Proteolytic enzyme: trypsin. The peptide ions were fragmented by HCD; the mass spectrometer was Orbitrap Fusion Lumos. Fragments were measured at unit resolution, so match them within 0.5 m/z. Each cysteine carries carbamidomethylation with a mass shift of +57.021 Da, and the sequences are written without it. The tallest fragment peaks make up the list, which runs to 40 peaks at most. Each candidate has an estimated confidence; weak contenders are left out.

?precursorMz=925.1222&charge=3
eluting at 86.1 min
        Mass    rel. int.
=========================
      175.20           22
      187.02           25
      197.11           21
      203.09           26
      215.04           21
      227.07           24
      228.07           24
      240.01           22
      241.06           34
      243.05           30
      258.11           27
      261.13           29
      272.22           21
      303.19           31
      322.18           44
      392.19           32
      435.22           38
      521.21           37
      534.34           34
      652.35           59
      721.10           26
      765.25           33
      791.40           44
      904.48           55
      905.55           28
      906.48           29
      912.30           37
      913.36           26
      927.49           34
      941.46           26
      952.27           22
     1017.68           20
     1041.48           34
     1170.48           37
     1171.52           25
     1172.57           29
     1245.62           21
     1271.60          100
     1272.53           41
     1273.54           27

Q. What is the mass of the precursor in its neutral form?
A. A neutral mass of 2772.345 Da follows from (m/z − 1.00728) × 3.

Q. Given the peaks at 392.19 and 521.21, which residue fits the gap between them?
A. The spacing of 129.02 matches glutamate (E), whose residue mass is 129.04.

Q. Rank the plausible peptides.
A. ALHIVEQLLEENITEEFLMECGR - 99%

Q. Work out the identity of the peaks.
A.
  175.20 y(1)
  215.04 y(2)-NH3
  261.13 y(4)++
  322.18 b(3)
  392.19 y(3)
  435.22 b(4)
  521.21 y(4)
  534.34 b(5)
  652.35 y(5)
  765.25 y(6)
  791.40 b(7)
  904.48 b(8)
  905.55 b(8) iso1
  912.30 y(7)
  913.36 y(7) iso1
  1017.68 b(9)
  1041.48 y(8)
  1170.48 y(9)
  1171.52 y(9) iso1
  1271.60 y(10) or b(21)++

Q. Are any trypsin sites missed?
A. There are none.